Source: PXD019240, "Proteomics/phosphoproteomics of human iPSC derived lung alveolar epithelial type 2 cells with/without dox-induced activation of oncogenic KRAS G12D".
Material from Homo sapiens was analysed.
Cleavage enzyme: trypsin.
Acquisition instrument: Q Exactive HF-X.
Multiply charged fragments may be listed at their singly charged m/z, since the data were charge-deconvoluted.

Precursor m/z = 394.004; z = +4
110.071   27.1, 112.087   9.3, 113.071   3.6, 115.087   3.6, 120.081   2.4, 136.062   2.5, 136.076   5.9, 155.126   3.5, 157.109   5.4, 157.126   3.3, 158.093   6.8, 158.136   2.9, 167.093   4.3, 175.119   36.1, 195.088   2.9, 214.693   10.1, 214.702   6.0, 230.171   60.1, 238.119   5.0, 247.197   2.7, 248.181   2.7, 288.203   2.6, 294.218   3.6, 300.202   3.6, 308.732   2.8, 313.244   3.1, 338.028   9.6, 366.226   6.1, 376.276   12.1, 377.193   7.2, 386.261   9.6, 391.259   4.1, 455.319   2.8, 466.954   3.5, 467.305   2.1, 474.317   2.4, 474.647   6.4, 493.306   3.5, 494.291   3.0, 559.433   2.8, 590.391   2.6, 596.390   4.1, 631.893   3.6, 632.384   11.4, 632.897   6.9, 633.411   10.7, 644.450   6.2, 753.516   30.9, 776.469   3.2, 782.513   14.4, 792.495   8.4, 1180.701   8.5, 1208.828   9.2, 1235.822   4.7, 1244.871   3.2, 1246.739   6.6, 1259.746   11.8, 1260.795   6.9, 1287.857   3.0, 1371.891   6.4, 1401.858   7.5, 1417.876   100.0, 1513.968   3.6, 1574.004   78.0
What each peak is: 110.07 is imm(H), 112.09 is imm(R-NH3), 136.08 is imm(Y), 157.11 is y1-H2O, 158.09 is y1-NH3, 175.12 is y1, 230.17 is intact tag, 294.22 is b1++, 391.26 is b3++, 559.43 is a1, 644.45 is b2, 753.52 is a3, 792.50 is y4, 1235.82 is b5
Best candidate: (tmt)-K(tmt)GHPK(tmt)YR
Assignment confidence: very high
Lower-ranked matches: none
PTMs: a TMT 6/10/11-plex tag on the N-terminus, a TMT 6/10/11-plex tag on K1 and a TMT 6/10/11-plex tag on K5; Share of listed intensity explained: 33%; From protein: Core histone macro-H2A.1 (MACROH2A1, O75367); Protein positions: 34-40; Precursor neutral mass: 1571.987 Da